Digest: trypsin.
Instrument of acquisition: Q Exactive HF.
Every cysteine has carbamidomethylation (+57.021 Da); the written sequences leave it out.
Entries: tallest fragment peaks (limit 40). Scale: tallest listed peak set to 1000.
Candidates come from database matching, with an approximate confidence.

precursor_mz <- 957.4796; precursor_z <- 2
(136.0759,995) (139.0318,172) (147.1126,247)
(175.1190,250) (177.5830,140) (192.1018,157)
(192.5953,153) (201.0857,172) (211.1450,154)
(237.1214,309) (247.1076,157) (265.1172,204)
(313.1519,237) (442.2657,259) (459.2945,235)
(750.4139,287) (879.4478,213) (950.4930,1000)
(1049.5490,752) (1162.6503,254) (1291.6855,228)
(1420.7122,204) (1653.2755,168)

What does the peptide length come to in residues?
Its length is 17 residues.

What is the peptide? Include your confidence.
YTGTAEEIVAEYQQALK (high)

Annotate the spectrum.
y8 = 950.4930 | Imm-Y = 136.0759 | y9 = 1049.5490 | a2 = 237.1214 | y6 = 750.4139 | y4-17 = 442.2657 | y10 = 1162.6503 | y1 = 147.1126 | y4 = 459.2945 | y11 = 1291.6855 | y7 = 879.4478 | y12 = 1420.7122 | b2 = 265.1172 | int(AE) = 201.0857 | b2-18 = 247.1076